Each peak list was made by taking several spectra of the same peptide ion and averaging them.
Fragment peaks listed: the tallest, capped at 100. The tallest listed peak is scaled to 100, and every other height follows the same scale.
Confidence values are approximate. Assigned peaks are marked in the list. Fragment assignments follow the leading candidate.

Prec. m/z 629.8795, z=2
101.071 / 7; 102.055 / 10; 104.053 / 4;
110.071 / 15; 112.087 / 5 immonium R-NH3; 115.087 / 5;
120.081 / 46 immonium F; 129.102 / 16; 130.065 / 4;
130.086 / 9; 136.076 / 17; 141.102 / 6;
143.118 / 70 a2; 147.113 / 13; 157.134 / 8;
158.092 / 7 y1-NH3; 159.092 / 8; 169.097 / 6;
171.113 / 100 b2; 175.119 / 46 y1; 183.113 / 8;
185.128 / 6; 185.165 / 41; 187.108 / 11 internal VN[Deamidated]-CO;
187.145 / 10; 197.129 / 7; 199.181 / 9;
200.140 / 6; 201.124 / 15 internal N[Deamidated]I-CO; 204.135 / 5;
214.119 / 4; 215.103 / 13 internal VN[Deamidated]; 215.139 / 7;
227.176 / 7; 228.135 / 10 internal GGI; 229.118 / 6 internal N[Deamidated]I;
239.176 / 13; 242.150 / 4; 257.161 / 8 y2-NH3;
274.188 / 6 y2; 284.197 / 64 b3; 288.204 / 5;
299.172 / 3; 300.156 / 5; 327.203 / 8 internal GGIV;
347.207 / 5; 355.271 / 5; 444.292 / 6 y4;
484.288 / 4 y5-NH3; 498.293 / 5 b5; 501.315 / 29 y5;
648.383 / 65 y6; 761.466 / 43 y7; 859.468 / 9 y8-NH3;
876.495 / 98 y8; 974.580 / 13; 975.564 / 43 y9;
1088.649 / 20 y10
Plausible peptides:
1) AVLVN[Deamidated]IFGGIVR (0.99)
Share of listed intensity explained: 72% | Bond coverage: 9 of 11 | Protein match: Succinate--CoA ligase [ADP-forming] subunit beta (sucC, P0A836) | Species: Escherichia coli

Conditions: The origin of the sample is Escherichia coli. MS2 fragmentation method: HCD.